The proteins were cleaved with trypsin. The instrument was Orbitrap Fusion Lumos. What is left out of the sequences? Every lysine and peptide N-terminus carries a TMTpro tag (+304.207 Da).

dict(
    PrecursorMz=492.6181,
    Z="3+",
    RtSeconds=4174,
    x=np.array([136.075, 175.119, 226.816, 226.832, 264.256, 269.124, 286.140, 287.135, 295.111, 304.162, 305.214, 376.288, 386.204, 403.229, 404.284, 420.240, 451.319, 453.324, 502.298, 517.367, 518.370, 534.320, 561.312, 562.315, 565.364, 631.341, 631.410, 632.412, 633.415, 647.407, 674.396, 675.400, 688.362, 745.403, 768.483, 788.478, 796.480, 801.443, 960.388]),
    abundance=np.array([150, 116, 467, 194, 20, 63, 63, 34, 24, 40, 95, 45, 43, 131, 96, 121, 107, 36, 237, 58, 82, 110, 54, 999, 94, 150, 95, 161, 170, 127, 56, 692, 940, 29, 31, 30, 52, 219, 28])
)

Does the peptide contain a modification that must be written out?
Negative.

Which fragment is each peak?
ion	m/z
y1+	175.119
internal-GEV	286.140
y2-NH3+	287.135
y2+	304.162
tag ion	305.214
y3-NH3+	386.204
y3+	403.229
b1+	420.240
y4+	502.298
a3+	534.320
b3+	562.315
y5+	631.341
a4+	647.407
b4+	675.400
y6+	688.362
b5+	788.478
y7+	801.443

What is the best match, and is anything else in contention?
DAALIGEVVER (99%)